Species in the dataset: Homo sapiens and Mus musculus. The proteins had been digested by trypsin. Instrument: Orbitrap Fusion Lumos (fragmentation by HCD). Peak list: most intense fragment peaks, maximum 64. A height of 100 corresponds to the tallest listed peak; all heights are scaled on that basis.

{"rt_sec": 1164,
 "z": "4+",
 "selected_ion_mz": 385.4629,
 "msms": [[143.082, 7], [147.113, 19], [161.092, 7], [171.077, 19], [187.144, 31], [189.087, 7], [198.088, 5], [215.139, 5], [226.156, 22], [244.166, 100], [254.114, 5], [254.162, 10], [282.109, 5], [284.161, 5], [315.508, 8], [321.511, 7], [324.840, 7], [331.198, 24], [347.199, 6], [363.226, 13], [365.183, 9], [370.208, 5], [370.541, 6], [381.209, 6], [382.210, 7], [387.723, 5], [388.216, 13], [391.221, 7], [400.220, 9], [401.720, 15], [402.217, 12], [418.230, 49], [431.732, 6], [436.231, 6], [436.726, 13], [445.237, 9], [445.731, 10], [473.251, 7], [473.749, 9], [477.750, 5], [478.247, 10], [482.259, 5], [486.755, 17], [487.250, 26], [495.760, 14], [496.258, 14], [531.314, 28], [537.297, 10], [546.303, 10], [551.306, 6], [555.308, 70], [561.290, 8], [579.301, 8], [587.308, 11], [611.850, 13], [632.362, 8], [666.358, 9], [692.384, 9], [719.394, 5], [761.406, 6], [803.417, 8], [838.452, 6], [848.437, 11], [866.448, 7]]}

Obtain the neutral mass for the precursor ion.
Subtract 1.00728 from the m/z and multiply the result by 4: 1537.822 Da.

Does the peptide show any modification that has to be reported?
None to report.

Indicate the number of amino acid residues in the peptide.
Number of residues: 14.

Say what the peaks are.
147.113 -> y1, 244.166 -> y2, 331.198 -> y3, 418.230 -> y4, 531.314 -> y5, 632.362 -> y6, 719.394 -> y7, 555.308 -> y10^2+, 370.541 -> y10^3+, 611.850 -> y11^2+, 226.156 -> y2-H2O, 400.220 -> y4-H2O, 546.303 -> y10-H2O^2+, 198.088 -> b2-H2O, 666.358 -> b6-NH3, 803.417 -> b7-NH3, 401.720 -> b7-H2O^2+, 402.217 -> b7-NH3^2+, 445.237 -> b8-H2O^2+, 445.731 -> b8-NH3^2+, 495.760 -> b9-H2O^2+, 496.258 -> b9-NH3^2+, 381.209 -> prec-NH3^4+, 161.092 -> internal-ST-CO, 171.077 -> internal-ST-H2O, 187.144 -> internal-TL-CO, 189.087 -> internal-ST, 215.139 -> internal-TL, 254.162 -> internal-PR, 391.221 -> internal-PRH, 579.301 -> internal-PRHST, 692.384 -> internal-PRHSTL

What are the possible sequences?
QSTLPRHSTLSSPK
Posterior probability: 99%
Next best: none in contention